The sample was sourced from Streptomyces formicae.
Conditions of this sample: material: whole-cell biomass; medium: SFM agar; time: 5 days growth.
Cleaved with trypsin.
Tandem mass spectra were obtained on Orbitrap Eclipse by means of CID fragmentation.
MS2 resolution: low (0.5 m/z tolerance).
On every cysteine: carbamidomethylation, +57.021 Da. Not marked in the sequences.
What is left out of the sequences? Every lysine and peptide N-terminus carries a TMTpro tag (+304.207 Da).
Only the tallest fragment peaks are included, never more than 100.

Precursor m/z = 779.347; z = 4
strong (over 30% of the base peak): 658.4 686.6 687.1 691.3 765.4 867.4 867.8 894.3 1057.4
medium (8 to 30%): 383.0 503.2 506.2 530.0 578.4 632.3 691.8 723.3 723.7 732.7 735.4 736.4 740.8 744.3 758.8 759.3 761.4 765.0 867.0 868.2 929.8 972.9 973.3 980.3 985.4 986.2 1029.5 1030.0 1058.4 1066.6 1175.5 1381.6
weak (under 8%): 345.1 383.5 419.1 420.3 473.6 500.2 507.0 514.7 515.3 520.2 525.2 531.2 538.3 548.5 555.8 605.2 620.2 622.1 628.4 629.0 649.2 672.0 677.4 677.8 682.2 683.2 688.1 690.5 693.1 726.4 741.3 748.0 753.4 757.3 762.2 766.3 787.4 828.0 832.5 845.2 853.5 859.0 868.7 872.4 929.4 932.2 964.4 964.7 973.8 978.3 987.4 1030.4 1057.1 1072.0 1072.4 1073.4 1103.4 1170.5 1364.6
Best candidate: SEGLHTVCQEAGCPNIYECWEDR (confidence 99%)
Theoretical neutral mass: 3113.3602 Da
Intensity explained: 31%
Backbone bonds with an ion: 11 of 22
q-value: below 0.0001
From protein: Lipoyl synthase (lipA, A0A291Q653)
Position in protein: 39-61
Species: Streptomyces formicae
Residues whose order the peaks leave open: S1-G3, L4-E10, P14-N15, E21-R23
Fragment assignments: 419.1 [y3], 578.4 [b3], 605.2 [y4], 691.3 [y10^2 or b4], 723.3 [b10^2], 759.3 [b11^2], 765.4 [y5], 766.3 [y5 iso1], 787.4 [b12^2], 867.4 [b13^2], 894.3 [y6], 973.3 [b15^2], 1029.5 [b16^2], 1057.4 [y7], 1058.4 [y7 iso1], 1170.5 [y8], 1175.5 [b18^2], 1364.6 [y10-NH3], 1381.6 [y10]